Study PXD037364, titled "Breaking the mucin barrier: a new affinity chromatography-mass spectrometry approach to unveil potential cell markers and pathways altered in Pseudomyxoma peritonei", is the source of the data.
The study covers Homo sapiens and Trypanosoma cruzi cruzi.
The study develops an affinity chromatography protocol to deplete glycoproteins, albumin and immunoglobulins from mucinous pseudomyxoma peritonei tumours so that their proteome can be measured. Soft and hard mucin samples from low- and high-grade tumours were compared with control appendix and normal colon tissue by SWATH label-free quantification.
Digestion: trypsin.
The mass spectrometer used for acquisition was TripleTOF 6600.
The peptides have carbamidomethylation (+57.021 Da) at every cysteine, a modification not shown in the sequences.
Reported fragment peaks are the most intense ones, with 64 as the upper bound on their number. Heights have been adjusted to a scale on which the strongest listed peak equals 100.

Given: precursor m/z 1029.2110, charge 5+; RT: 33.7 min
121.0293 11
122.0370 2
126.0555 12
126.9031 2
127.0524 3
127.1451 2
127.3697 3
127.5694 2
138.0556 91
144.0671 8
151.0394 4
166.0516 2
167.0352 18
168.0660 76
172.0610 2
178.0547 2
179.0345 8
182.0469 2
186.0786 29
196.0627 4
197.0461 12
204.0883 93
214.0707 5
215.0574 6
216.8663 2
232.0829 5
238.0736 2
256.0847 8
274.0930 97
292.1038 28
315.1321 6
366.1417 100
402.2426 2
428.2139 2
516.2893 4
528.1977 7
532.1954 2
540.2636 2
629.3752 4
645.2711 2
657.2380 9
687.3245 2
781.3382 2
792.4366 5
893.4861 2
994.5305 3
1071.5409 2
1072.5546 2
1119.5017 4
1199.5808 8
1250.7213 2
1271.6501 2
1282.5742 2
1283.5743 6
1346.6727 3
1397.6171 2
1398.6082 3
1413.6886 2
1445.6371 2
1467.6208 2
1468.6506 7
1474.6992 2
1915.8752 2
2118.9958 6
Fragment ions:
| m/z | ion |
|---|---|
| 402.2426 | y3 +VQR |
| 516.2893 | y4 +N |
| 629.3752 | y5 +L |
| 792.4366 | y6 +Y |
| 893.4861 | y7 +T |
| 994.5305 | y8 +T |
| 1271.6501 | y10 +YN |
| 645.2711 | b5 |
| 138.0556 | HexNAc fragment |
| 144.0671 | HexNAc fragment |
| 168.0660 | HexNAc-2H2O |
| 186.0786 | HexNAc-H2O |
| 204.0883 | HexNAc |
| 274.0930 | NeuAc-H2O |
| 292.1038 | NeuAc |
| 366.1417 | HexHexNAc |
| 528.1977 | Hex2HexNAc |
| 657.2380 | HexHexNAcNeuAc |
| 1915.8752 | Y0 |
| 2118.9958 | Y1 |
Putative peptide: QDQCIYN(HexNAc6Hex7NeuAc3)TTYLNVQR
Estimated probability: 0.90
Other candidates: nothing close
Monoisotopic mass: 5141.0217 Da; Explained intensity: 76%; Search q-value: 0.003; Taxon: Homo sapiens; Order not shown by the fragments: Q1-I5, Y6-N7, V13-R15